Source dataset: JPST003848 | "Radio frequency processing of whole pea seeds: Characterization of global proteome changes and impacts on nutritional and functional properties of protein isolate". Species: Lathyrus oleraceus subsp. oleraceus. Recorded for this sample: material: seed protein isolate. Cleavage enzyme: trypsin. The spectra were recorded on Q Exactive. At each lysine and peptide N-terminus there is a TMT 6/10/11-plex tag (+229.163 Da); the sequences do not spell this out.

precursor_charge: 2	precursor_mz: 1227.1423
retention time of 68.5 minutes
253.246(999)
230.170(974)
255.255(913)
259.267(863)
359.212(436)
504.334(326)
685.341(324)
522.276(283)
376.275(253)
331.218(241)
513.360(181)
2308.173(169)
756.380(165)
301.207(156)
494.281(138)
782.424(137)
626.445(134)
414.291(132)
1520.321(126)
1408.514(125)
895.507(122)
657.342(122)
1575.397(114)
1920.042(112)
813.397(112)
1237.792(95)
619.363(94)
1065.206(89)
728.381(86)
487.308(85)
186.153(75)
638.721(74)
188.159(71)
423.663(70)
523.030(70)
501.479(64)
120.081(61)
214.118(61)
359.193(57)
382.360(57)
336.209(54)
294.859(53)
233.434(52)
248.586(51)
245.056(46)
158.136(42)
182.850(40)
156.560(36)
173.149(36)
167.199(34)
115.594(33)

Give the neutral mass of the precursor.
Subtract 1.00728 from the m/z and multiply the result by 2: 2452.270 Da.

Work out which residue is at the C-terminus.
The residue is lysine (K).

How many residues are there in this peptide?
Its length is 17 residues.

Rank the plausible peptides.
EYYAGTFGVNVQIYDQK, 99%

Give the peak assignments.
120.081 imm F, 230.170 cleaved tag, 331.218 a1, 359.212 b1, 376.275 y1, 487.308 y2-17, 494.281 a2, 504.334 y2, 522.276 b2, 619.363 y3, 657.342 a3, 685.341 b3, 728.381 a4, 756.380 b4, 782.424 y4, 813.397 b5, 895.507 y5

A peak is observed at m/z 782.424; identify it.
What appears at m/z 782.424 is y4, namely the last 4 residues (YDQK), charge 1+.